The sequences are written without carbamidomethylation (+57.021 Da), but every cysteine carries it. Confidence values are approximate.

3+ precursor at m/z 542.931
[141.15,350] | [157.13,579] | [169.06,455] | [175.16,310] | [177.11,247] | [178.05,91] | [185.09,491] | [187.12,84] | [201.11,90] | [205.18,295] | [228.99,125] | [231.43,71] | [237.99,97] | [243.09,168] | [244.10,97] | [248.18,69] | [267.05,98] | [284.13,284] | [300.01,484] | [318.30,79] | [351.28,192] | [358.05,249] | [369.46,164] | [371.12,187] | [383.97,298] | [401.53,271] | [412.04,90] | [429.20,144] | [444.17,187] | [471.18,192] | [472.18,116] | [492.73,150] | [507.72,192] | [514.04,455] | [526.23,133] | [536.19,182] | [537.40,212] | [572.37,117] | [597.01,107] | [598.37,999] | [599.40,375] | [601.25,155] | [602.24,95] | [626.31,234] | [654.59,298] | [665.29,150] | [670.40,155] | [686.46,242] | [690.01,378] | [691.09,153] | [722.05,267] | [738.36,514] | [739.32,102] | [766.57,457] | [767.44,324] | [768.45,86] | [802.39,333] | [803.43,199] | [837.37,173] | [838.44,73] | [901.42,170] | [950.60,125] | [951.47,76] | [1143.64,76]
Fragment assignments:
- a2 or y1-H2O, 157.13
- y1, 175.16
- b2, 185.09
- b4, 371.12
- y8 2+, 507.72
- y13 3+, 514.04
- y4, 536.19
- y9 2+, 572.37
- y5, 665.29
- y11 2+, 686.46
- y12 2+, 722.05
- y6, 802.39
- y6 isotope, 803.43
- y7, 901.42
- y9, 1143.64
Possible peptides:
1) SPADIELVHEVM[Oxidation]DR (99%)
Mods: oxidation on M12
Monoisotopic mass: 1625.7719 Da
Intensity explained: 27%
Cleavages seen: 11 of 13
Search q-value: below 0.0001
Source protein: Pyruvate kinase (pyk, I7GAS3)
Order not fixed by the main ion series: V11-D13

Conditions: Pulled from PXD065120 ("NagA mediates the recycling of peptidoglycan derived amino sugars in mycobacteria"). Sample species: Mycolicibacterium smegmatis. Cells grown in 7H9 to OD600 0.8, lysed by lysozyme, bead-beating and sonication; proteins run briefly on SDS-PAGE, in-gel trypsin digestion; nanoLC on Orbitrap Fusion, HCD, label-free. Digested with trypsin. Acquisition instrument: Orbitrap Fusion. Fragment masses are of low resolution, good to about 0.5 m/z.